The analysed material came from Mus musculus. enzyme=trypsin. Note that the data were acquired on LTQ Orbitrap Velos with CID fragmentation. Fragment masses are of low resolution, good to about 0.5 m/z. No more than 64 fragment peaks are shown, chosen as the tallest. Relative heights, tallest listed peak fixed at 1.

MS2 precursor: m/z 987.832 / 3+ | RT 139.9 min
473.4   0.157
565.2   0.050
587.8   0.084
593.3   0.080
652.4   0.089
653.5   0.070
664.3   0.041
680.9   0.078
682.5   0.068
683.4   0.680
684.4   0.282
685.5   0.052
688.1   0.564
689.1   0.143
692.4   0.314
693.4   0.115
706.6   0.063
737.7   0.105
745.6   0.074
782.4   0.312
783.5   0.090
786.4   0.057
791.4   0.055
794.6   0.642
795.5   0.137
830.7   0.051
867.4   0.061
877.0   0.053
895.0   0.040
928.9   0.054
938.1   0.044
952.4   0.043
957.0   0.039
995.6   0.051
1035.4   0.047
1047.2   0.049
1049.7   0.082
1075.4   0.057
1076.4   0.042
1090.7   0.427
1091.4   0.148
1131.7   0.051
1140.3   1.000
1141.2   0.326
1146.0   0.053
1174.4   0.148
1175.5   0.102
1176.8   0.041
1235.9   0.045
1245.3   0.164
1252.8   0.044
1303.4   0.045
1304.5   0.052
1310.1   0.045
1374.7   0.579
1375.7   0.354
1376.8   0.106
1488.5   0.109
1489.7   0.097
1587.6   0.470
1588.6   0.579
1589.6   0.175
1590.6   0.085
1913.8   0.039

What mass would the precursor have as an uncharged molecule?
The expression (m/z − 1.00728) × 3 evaluates to 2960.474 Da.

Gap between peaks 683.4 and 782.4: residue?
A residue mass of 99.1, that of valine (V), matches the observed gap of 99.0.

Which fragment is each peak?
y2	473.4
b6++	587.8
b7++	652.4
y4	683.4
y4 M+1	684.4
y10++	688.1
y11++	737.7
y5	782.4
y5 M+1	783.5
b10++	794.6
y14++	895.0
b12++	957.0
y8	1049.7
b5	1075.4
b5 M+1	1076.4
b15++	1090.7
b16++	1140.3
b6	1174.4
b6 M+1	1175.5
b18++	1245.3
b7	1303.4
y10	1374.7
y10 M+1	1375.7
b9	1488.5
b9 M+1	1489.7
b10	1587.6
b10 M+1	1588.6

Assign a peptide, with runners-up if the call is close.
[TMT6plex]-EC[Nethylmaleimide]MC[Nethylmaleimide]EVEGQVPC[Nethylmaleimide]PGLVPLPK[TMT6plex] (near certain)

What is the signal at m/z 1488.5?
That peak, m/z 1488.5, is b9: the first 9 residues (ECMCEVEGQ), charge 1+.

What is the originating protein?
Small ribosomal subunit protein mS25 (Mrps25, Q9D125), residues 138 to 157.

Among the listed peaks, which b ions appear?
b5, b6, b7, b9, b10, b12, b15, b16 and b18.

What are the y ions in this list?
y2, y4, y5, y8, y10, y11 and y14.